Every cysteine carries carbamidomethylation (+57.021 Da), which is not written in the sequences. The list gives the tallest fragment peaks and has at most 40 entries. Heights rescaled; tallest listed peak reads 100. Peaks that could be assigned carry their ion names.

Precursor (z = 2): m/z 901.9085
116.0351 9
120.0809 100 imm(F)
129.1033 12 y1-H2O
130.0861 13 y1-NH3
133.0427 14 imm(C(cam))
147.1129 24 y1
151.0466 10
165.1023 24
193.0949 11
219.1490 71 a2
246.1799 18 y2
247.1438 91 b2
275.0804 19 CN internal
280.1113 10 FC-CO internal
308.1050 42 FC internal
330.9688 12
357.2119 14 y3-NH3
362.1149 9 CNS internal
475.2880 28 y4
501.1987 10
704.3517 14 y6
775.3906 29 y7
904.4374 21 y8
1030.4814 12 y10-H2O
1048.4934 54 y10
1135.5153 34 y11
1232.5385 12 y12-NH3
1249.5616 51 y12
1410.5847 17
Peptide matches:
* VFFCNSGSEANDTQVK 0.99
Error: +4.6 ppm | Bond coverage: 10 of 15 | Source protein: Uncharacterized protein (LOC112285886, A0A2K1LAP2) | Position in protein: 143-158 | Protein's organism: Physcomitrium patens | Precursor neutral mass: 1801.802 Da

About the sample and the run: Taxonomy: Physcomitrium patens. Conditions of this sample: material: protonema; treatment: high light; time: 1 h; mixed genotypes: wild type background (plastid roGFP2 sensor line) and gr1 knockout. Digestion enzyme: trypsin. Instrument: Q Exactive, HCD.